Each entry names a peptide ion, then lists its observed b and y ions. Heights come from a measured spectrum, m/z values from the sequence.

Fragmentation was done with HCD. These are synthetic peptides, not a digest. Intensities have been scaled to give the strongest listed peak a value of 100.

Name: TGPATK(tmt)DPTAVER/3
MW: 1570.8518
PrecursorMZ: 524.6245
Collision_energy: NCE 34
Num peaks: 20
159.076 10 b2
175.119 11 y1
256.129 10 b3
304.162 2 y2
327.166 4 b4
336.687 28 y6(2+)
393.240 3 b6(2+)
403.230 4 y3
450.753 7 b7(2+)
474.267 13 y4
572.830 25 y8(2+)
575.315 13 y5
623.354 50 y9(2+)
658.872 32 y10(2+)
672.367 100 y6
699.377 1 b12(2+)
707.399 27 y11(2+)
735.909 7 y12(2+)
787.394 15 y7
900.499 5 b7

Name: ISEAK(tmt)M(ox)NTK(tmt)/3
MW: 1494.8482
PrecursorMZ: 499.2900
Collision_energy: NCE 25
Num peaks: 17
201.123 39 b2
330.166 11 b3
369.704 26 y4(2+)
376.276 85 y1
379.734 29 b5(2+)
401.203 15 b4
453.252 24 b6(2+)
477.323 83 y2
510.273 20 b7(2+)
548.333 94 y5(2+)
560.797 7 b8(2+)
583.852 100 y6(2+)
591.366 74 y3
648.373 80 y7(2+)
691.889 86 y8(2+)
738.402 45 y4
758.461 21 b5

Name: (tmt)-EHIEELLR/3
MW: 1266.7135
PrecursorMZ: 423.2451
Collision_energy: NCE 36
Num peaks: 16
175.119 42 y1
248.639 27 b2(2+)
288.203 11 y2
305.182 4 b3(2+)
359.213 100 b1
369.703 10 b4(2+)
401.287 21 y3
434.224 6 b5(2+)
455.261 1 y7(2+)
496.272 97 b2
530.330 27 y4
609.356 2 b3
659.372 39 y5
738.398 1 b4
772.456 6 y6
867.441 1 b5

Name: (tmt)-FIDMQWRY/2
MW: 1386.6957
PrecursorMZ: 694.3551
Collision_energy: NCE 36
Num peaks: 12
182.081 13 y1
338.182 5 y2
377.239 27 b1
490.323 11 b2
524.262 6 y3
605.350 100 b3
652.320 5 y4
736.390 28 b4
783.361 72 y5
864.449 46 b5
898.388 14 y6
1011.472 17 y7

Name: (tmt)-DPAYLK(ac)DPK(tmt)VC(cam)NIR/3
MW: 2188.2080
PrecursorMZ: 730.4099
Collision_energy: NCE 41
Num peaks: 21
175.119 27 y1
288.203 5 y2
345.197 94 b1
402.246 7 y3
442.250 10 b2
509.805 3 y6(2+)
513.287 33 b3
558.331 100 y7(2+)
562.277 9 y4
661.345 6 y5
676.350 30 b4
757.440 3 y10(2+)
764.942 2 b9(2+)
789.434 10 b5
838.971 1 y11(2+)
923.016 3 y13(2+)
959.540 25 b6
1074.567 12 b7
1115.656 20 y7
1230.683 1 y8
1400.788 1 y9

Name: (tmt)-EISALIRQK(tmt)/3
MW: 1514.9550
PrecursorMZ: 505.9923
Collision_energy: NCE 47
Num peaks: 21
330.721 3 y3(2+)
359.213 84 b1
376.276 58 y1
387.263 2 y4(2+)
443.805 1 y5(2+)
472.297 42 b2
479.324 2 y6(2+)
504.334 45 y2
506.821 7 b7(2+)
522.840 8 y7(2+)
559.329 85 b3
570.851 1 b8(2+)
579.382 9 y8(2+)
630.366 100 b4
660.435 3 y3
743.450 33 b5
773.519 2 y4
856.534 6 b6
957.641 2 y6
1044.673 5 y7
1157.757 1 y8

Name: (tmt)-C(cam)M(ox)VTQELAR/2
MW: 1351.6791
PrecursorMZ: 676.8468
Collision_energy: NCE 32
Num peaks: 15
175.119 100 y1
246.156 10 y2
359.240 60 y3
390.201 52 b1
488.283 8 y4
537.236 12 b2
616.341 22 y5
717.389 30 y6
737.352 15 b4
816.457 25 y7
865.411 18 b5
963.493 10 y8
994.453 58 b6
1107.538 20 b7
1178.575 22 b8